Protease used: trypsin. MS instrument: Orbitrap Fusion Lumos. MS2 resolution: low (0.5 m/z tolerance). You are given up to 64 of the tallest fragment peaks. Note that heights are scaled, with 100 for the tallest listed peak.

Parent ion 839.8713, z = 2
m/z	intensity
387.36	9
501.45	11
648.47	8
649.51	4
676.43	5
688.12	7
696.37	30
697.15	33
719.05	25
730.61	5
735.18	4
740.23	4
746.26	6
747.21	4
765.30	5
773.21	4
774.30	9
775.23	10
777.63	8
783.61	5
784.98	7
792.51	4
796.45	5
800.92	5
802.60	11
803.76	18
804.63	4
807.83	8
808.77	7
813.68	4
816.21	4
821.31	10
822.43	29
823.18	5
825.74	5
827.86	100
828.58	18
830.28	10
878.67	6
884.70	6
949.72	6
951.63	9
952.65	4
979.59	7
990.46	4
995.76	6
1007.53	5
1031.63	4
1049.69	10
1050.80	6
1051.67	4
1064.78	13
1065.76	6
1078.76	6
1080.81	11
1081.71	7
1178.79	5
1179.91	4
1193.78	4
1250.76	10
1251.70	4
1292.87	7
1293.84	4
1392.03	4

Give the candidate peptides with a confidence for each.
ELWGEDATEFNPDR, confident, 99%

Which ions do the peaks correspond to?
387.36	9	y3
501.45	11	y4
648.47	8	y5
649.51	4	y5 M+1
676.43	5	?
688.12	7	?
696.37	30	?
697.15	33	?
719.05	25	y12^2+
730.61	5	b6
735.18	4	?
740.23	4	?
746.26	6	?
747.21	4	?
765.30	5	?
773.21	4	?
774.30	9	?
775.23	10	?
777.63	8	y6
783.61	5	b7-H2O
784.98	7	?
792.51	4	?
796.45	5	?
800.92	5	?
802.60	11	?
803.76	18	?
804.63	4	?
807.83	8	?
808.77	7	?
813.68	4	?
816.21	4	?
821.31	10	?
822.43	29	?
823.18	5	?
825.74	5	?
827.86	100	?
828.58	18	?
830.28	10	?
878.67	6	y7
884.70	6	b8-H2O
949.72	6	y8
951.63	9	?
952.65	4	?
979.59	7	?
990.46	4	?
995.76	6	?
1007.53	5	?
1031.63	4	b9
1049.69	10	?
1050.80	6	?
1051.67	4	?
1064.78	13	y9
1065.76	6	y9 M+1
1078.76	6	?
1080.81	11	?
1081.71	7	?
1178.79	5	b10
1179.91	4	b10 M+1
1193.78	4	y10
1250.76	10	y11
1251.70	4	y11 M+1
1292.87	7	b11
1293.84	4	b11 M+1
1392.03	4	?

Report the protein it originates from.
Uncharacterized protein (SELMODRAFT_266618, D8QRU3), residues 422 to 435; number of other genes with the same peptide: 1.